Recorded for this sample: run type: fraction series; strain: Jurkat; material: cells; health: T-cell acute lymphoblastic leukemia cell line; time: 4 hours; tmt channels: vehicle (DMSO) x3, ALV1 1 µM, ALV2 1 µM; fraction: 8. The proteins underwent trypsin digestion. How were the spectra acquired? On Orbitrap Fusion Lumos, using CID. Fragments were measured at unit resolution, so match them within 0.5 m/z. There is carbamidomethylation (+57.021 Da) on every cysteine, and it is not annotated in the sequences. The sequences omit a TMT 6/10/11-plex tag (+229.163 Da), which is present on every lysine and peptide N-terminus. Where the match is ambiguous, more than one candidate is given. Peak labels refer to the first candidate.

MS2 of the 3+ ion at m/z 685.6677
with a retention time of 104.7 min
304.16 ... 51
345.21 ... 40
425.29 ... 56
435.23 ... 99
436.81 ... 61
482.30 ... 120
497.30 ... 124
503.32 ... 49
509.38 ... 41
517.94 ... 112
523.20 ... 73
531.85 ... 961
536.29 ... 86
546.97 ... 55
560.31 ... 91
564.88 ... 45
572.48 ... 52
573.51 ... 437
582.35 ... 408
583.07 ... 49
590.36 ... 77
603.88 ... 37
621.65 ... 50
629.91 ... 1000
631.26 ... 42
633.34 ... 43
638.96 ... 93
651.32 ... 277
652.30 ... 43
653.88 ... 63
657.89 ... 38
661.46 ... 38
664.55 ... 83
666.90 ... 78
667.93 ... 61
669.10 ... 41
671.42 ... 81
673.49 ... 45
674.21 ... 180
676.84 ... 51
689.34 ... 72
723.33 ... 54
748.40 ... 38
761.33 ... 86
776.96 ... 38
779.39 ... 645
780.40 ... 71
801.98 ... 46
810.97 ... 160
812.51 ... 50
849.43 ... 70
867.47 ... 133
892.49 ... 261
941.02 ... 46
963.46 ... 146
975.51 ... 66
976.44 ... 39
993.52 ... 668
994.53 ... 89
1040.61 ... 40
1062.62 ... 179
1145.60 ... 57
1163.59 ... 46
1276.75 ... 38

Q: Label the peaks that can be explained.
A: 304.16 y_2, 435.23 y_3, 482.30 b_6++, 497.30 y_8++, 503.32 b_2, 531.85 b_7++, 536.29 y_4, 546.97 y_9++, 573.51 b_8-H2O++, 582.35 b_8++, 590.36 b_3, 603.88 y_10++, 629.91 b_9-H2O++, 633.34 y_5-H2O, 638.96 b_9++, 651.32 y_5, 652.30 y_5 iso1, 661.46 a_4, 671.42 b_4-H2O, 689.34 b_4, 761.33 y_6-H2O, 776.96 y_13++, 779.39 y_6, 780.40 y_6 iso1, 801.98 b_12-H2O++, 810.97 b_12++, 849.43 b_5, 867.47 b_13-H2O++, 892.49 y_7, 941.02 b_14++, 963.46 b_6, 975.51 y_8-H2O, 993.52 y_8, 994.53 y_8 iso1, 1062.62 b_7, 1145.60 b_8-H2O, 1163.59 b_8, 1276.75 b_9

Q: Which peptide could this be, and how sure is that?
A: CLSVCNVTIQDTMER (confidence 0.99)

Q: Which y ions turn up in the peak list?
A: y2, y3, y4, y5, y6, y7, y8, y9, y10 and y13.

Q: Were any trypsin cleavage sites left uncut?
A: Missed cleavages: none.